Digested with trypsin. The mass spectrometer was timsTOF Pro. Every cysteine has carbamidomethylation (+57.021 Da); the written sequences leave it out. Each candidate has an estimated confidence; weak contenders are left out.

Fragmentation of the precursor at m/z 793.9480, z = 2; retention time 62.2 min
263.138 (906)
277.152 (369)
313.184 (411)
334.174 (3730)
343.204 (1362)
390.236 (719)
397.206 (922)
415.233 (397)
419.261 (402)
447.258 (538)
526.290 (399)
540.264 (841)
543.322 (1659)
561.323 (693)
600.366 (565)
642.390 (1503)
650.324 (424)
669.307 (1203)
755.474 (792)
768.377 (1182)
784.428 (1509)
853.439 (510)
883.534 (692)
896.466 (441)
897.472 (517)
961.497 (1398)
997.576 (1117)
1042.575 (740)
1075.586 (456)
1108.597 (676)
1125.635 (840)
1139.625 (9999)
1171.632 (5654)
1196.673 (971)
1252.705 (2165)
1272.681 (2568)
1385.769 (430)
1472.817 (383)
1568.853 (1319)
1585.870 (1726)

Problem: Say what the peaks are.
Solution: 277.152 b2+ | 343.204 y3+ | 390.236 b3+ | 526.290 y5-NH3+ | 543.322 y5+ | 642.390 y6+ | 755.474 y7+ | 883.534 y8+ | 997.576 y9+ | 1108.597 y10-H2O+

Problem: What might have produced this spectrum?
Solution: LYLAENQIVTVAPR
Confidence: very strong, 99%